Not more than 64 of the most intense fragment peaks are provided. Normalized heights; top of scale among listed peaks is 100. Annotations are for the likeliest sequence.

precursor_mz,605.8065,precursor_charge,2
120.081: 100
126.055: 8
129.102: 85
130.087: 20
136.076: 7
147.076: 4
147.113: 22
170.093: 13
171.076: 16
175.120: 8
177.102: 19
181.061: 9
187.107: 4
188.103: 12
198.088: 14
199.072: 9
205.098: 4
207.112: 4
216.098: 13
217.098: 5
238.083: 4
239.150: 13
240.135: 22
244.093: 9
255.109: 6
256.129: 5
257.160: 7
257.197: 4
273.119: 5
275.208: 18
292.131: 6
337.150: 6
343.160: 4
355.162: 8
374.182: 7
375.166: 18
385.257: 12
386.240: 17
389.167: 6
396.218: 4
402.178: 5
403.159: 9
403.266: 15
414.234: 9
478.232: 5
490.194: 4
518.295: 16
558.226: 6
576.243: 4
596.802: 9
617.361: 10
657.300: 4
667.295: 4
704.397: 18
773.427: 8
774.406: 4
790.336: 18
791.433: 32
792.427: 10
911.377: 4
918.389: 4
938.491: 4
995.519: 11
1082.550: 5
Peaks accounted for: y1+ (147.113), y2+ (275.208), y3+ (403.266), y4+ (518.295), y5+ (617.361), y6+ (704.397), y7+ (791.433), y7++ (396.218), y8+ (938.491), y9+ (995.519), y10+ (1082.550), b2+ (216.098), b3+ (273.119), y1-H2O+ (129.102), y1-NH3+ (130.087), y2-H2O+ (257.197), y3-H2O+ (385.257), y3-NH3+ (386.240), y7-H2O+ (773.427), y7-NH3+ (774.406), b2-H2O+ (198.088), b2-NH3+ (199.072), b3-H2O+ (255.109), b4-H2O+ (402.178), b4-NH3+ (403.159), b5-NH3+ (490.194), b6-H2O+ (576.243), b8-H2O+ (790.336), b9-H2O+ (918.389), a2+ (188.103), p-H2O++ (596.802), GF-CO internal (177.102), SV internal (187.107), GF internal (205.098), DQ internal (244.093), QK internal (257.160), SGF internal (292.131), VDQ internal (343.160), SSVD internal (389.167), imm F (120.081)
Peptide: QSGFSSVDQKK
Match probability: 99%
Could also be: none
Modifications: none; Elemental formula: C51H83N15O19; Explained intensity: 74%; Bonds covered: 10 of 10; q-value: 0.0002; Measured neutral mass: 1209.598 Da; Residues the ladder does not order: none

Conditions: Digestion of the proteins employed trypsin. Acquisition was done on Q Exactive.